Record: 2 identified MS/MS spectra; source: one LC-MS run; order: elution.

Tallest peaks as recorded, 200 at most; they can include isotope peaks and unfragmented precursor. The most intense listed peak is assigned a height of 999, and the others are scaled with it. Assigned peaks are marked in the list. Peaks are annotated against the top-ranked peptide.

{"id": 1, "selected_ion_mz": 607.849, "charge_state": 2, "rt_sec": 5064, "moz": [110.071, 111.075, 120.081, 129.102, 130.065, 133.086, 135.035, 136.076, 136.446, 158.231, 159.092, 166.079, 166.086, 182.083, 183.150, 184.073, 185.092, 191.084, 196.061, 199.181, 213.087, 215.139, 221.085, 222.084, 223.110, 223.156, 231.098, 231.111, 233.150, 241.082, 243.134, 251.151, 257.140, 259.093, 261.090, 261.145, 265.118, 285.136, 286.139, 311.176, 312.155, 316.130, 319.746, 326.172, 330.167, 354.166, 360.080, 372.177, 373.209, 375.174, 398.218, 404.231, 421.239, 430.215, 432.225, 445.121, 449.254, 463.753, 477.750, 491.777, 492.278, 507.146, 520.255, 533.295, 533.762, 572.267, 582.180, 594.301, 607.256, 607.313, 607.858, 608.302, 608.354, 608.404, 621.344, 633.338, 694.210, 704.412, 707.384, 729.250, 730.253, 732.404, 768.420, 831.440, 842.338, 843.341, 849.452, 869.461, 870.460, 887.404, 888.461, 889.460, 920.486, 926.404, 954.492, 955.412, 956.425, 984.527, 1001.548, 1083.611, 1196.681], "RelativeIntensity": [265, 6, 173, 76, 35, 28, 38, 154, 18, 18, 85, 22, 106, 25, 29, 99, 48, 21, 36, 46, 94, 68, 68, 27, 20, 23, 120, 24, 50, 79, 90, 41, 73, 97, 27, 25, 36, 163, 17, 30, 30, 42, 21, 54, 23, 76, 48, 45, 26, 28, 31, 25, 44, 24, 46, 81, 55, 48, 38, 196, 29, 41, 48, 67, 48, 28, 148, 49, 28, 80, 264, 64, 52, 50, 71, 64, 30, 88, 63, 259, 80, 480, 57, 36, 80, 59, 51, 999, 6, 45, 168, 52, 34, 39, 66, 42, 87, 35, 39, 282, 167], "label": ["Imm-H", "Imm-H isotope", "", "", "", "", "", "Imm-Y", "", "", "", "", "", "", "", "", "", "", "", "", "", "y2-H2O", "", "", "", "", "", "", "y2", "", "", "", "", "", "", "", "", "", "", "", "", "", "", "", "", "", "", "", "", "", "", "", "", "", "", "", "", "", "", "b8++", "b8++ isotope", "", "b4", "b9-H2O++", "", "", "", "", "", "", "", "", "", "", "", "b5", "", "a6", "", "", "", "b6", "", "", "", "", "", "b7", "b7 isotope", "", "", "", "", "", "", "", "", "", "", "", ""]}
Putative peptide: RYAEIVHLTL
Confidence in the match: 0.90
Elemental formula: C56H91N15O15
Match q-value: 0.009
Measured neutral mass: 1213.683 Da

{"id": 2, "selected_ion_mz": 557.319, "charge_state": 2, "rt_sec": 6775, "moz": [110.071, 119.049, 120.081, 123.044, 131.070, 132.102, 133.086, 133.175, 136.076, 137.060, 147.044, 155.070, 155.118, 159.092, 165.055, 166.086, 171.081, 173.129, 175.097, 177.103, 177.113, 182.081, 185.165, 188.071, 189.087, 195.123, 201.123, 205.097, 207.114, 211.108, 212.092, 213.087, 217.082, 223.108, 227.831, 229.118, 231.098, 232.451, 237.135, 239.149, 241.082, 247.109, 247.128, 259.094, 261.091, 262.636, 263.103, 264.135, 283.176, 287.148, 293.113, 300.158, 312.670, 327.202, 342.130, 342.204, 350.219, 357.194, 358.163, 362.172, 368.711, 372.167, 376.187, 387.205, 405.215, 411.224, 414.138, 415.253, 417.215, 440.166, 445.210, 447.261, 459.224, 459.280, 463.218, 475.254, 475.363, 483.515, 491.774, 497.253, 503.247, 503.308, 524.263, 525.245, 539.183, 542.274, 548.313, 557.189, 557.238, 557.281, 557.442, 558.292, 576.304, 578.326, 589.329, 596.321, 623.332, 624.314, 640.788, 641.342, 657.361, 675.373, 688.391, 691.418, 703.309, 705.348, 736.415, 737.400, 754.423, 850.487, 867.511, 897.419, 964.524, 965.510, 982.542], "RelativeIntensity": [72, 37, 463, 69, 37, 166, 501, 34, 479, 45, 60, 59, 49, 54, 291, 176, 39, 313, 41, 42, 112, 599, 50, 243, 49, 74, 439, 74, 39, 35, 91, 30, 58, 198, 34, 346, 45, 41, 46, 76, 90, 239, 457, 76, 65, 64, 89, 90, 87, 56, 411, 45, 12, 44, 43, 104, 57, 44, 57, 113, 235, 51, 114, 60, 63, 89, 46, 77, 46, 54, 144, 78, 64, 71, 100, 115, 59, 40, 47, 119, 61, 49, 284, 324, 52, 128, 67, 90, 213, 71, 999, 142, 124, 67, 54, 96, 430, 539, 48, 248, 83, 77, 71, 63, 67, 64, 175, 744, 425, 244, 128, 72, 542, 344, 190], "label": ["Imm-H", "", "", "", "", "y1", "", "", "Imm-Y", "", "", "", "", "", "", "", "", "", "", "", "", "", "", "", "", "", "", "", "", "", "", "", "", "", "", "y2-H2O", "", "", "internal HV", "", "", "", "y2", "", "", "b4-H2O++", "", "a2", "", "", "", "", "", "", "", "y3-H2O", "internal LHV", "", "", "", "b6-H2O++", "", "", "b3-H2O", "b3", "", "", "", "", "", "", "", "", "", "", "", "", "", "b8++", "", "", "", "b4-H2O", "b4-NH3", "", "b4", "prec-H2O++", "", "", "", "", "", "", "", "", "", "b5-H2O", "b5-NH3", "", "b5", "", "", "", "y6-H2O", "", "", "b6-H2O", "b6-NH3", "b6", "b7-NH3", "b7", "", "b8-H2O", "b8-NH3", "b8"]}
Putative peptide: QYLHVLLDL
Confidence in the match: 0.95
Elemental formula: C53H84N12O14
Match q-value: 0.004
Measured neutral mass: 1112.623 Da

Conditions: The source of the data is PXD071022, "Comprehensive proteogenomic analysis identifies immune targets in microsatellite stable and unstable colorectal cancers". The sample was sourced from Homo sapiens. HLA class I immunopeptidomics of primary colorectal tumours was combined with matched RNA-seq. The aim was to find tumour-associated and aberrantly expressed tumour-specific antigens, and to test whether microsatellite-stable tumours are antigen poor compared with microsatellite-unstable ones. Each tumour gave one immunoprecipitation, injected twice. Protease digestion: not performed. The instrument in this experiment was Orbitrap Ascend.